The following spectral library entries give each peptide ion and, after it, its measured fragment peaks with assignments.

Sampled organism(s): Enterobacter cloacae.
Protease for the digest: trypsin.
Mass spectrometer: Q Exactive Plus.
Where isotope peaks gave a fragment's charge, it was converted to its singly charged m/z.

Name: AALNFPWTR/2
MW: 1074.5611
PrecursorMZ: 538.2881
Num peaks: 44
84.045 1
84.081 2
86.097 100 immonium L/I
102.055 3
104.053 3
110.072 2
115.087 4 a2
120.081 4 immonium F
127.087 1
129.103 3
136.076 2
143.082 4 b2
157.134 3 internal-AL-CO
167.056 1
171.113 1
175.119 3 y1
183.113 1
185.129 2 internal-AL
199.181 2
211.144 1
228.135 5 internal-LN
256.167 1 b3
299.059 7
325.187 1
417.036 1
462.247 2 y3
499.262 1 b5-H2O
542.273 1 y4-NH3
559.300 19 y4
648.274 6
705.362 1
706.369 9 y5
749.327 1
761.358 7
777.316 9
791.328 1
803.382 2 y6-NH3
820.410 14 y6
848.354 19
862.405 4
890.401 22
916.422 1
933.446 21
961.439 32
Est. probability: 99%